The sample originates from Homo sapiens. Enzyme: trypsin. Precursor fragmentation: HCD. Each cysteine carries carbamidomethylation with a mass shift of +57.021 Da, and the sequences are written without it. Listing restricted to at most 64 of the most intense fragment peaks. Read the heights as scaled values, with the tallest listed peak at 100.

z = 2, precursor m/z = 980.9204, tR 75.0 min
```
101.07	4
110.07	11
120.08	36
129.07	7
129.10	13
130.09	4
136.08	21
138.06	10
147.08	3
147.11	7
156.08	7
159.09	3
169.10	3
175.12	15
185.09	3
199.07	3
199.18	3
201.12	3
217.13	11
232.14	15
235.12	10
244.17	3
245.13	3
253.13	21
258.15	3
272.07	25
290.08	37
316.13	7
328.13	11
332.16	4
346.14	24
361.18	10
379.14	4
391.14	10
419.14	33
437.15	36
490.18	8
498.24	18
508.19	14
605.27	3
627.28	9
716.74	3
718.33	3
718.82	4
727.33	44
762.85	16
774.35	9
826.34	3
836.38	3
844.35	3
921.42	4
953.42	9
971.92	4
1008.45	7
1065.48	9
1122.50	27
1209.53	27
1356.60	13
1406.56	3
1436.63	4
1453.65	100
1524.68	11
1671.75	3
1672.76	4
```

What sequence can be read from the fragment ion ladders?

Precursor at m/z 980.9204 and 2+, hence neutral mass 1959.826 Da.

y ladder as read from the C-terminus, with water plus a proton (19.018) as the base:
y1 175.12: +156.10 = R
y2 232.14: +57.02 = G
y3 361.18: +129.04 = E
y4 498.24: +137.06 = H
y5 627.28: +129.04 = E
y6 774.35: +147.07 = F
y7 921.42: +147.07 = F
y8 1008.45: +87.03 = S
y9 1065.48: +57.03 = G
y10 1122.50: +57.02 = G
y11 1209.53: +87.03 = S
y12 1356.60: +147.07 = F
y13 1453.65: +97.05 = P
y14 1524.68: +71.03 = A
y15 1671.75: +147.07 = F
From the last y ion to the intact peptide (MH+): 289.08 = maybe C(+57.02) + E; order not shown

The b ions, taken from the N-terminus, build up from a proton (1.007):
b2 290.08: +289.07 = maybe C(+57.02) + E; order not shown
b3 437.15: +147.07 = F
b4 508.19: +71.04 = A

Together the steps give [289.07]FAPFSGGSFFEHEGR, with each open stretch written as its mass.

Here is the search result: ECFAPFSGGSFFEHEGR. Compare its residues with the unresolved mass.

Gap 289.07 -> EC(cam) (289.073)
Peptide mass: 1959.821 Da (calculated).

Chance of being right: 0.99
Fragment ions:
- 110.07: immonium H
- 120.08: immonium F
- 169.10: internal AP
- 175.12: y1
- 217.13: internal PF-CO
- 232.14: y2
- 245.13: internal PF
- 272.07: b2-H2O
- 290.08: b2
- 332.16: internal PFS
- 361.18: y3
- 379.14: internal CFA
- 419.14: b3-H2O
- 437.15: b3
- 490.18: b4-H2O
- 498.24: y4
- 508.19: b4
- 605.27: y11²⁺
- 627.28: y5
- 718.33: y13-H2O²⁺
- 718.82: y13-NH3²⁺
- 727.33: y13²⁺
- 762.85: y14²⁺
- 774.35: y6
- 836.38: y15²⁺
- 921.42: y7
- 971.92: precursor-H2O²⁺
- 1008.45: y8
- 1065.48: y9
- 1122.50: y10
- 1209.53: y11
- 1356.60: y12
- 1436.63: y13-NH3
- 1453.65: y13
- 1524.68: y14
- 1671.75: y15
- 1672.76: y15 13C